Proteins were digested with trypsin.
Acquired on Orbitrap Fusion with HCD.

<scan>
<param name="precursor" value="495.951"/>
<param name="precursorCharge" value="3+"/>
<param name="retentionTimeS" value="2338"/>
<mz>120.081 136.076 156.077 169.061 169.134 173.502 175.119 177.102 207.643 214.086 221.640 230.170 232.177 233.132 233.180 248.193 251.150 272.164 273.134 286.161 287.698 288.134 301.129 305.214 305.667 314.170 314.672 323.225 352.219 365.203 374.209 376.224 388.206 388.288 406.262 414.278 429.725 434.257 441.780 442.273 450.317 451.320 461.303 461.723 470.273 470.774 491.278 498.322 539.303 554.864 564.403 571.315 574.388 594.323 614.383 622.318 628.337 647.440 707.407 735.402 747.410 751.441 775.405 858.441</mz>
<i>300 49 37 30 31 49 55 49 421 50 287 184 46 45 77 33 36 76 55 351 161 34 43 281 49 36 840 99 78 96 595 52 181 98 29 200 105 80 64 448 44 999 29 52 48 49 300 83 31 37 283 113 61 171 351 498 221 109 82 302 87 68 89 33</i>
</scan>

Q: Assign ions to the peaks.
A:
  451.320 y1
  564.403 y2
  442.273 b1
  221.640 b1(2+)
  571.315 b2
  286.161 b2(2+)
  628.337 b3
  314.672 b3(2+)
  775.405 b4
  388.206 b4(2+)
  461.723 b5(2+)
  647.440 y3-CH4SO
  305.667 b3-H2O(2+)
  858.441 b5-CH4SO
  414.278 a1
  747.410 a4
  120.081 imm F
  305.214 tag ion

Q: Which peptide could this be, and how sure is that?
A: [TMTpro]-HEGFM[Oxidation]LK[TMTpro]
Assignment confidence: fairly confident
Alternatives: none

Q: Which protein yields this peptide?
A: Oxysterol-binding protein (Osbpl6, A6HMH4), residues 89 to 95.